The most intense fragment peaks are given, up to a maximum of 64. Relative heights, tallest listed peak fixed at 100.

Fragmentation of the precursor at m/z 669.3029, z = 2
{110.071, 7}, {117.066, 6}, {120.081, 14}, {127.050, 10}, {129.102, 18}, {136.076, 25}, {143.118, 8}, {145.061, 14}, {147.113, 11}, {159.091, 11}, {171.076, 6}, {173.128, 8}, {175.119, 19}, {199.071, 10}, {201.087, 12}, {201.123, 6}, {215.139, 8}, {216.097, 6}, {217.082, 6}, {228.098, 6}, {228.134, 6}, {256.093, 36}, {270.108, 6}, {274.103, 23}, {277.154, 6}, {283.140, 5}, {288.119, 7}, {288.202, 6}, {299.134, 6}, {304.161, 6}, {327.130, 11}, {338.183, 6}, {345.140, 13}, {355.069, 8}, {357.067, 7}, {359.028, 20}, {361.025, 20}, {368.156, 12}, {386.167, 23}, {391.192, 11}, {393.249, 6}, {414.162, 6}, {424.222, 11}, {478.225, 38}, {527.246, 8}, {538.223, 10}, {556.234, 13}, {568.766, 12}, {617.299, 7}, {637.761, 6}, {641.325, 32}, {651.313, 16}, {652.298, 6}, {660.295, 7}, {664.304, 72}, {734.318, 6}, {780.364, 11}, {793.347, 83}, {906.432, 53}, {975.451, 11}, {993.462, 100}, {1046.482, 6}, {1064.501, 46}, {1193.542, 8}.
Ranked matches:
  GSEASLEWSSER [0.99]
Modified residues: none
Chemical formula: C55H84N16O23
Precursor error: +1.3 ppm
Bonds covered: 10 of 11
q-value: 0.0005
From protein: Laminin subunit gamma-1 (LAMC1, P11047)
Species: Homo sapiens
Precursor neutral mass: 1336.591 Da
Specificity: one end was not made by the enzyme
Residues the ladder does not order: G1-S2
Annotation:
{110.071, 7} "n/a", {117.066, 6} "a2", {120.081, 14} "n/a", {127.050, 10} "b2-H2O", {129.102, 18} "n/a", {136.076, 25} "n/a", {143.118, 8} "n/a", {145.061, 14} "b2", {147.113, 11} "n/a", {159.091, 11} "imm. W", {171.076, 6} "n/a", {173.128, 8} "SL-CO internal", {175.119, 19} "y1", {199.071, 10} "SE-H2O internal", {201.087, 12} "EA internal", {201.123, 6} "SL internal", {215.139, 8} "n/a", {216.097, 6} "n/a", {217.082, 6} "SE internal", {228.098, 6} "n/a", {228.134, 6} "n/a", {256.093, 36} "b3-H2O", {270.108, 6} "SEA-H2O internal", {274.103, 23} "b3", {277.154, 6} "n/a", {283.140, 5} "n/a", {288.119, 7} "SEA internal", {288.202, 6} "n/a", {299.134, 6} "n/a", {304.161, 6} "y2", {327.130, 11} "b4-H2O", {338.183, 6} "n/a", {345.140, 13} "b4", {355.069, 8} "n/a", {357.067, 7} "n/a", {359.028, 20} "n/a", {361.025, 20} "n/a", {368.156, 12} "n/a", {386.167, 23} "n/a", {391.192, 11} "y3", {393.249, 6} "n/a", {414.162, 6} "b5-H2O", {424.222, 11} "n/a", {478.225, 38} "y4", {527.246, 8} "b6-H2O", {538.223, 10} "n/a", {556.234, 13} "n/a", {568.766, 12} "n/a", {617.299, 7} "n/a", {637.761, 6} "n/a", {641.325, 32} "n/a", {651.313, 16} "n/a", {652.298, 6} "n/a", {660.295, 7} "p-H2O^2+", {664.304, 72} "y5", {734.318, 6} "n/a", {780.364, 11} "n/a", {793.347, 83} "y6", {906.432, 53} "y7", {975.451, 11} "y8-H2O", {993.462, 100} "y8", {1046.482, 6} "y9-H2O", {1064.501, 46} "y9", {1193.542, 8} "y10".

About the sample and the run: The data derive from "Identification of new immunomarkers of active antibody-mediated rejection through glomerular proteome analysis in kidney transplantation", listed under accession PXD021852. The biological source of the sample is Homo sapiens. Recorded for this sample: material: laser-microdissected glomeruli from FFPE kidney allograft biopsy. Cleavage enzyme: trypsin. Source instrument: Orbitrap Fusion Lumos.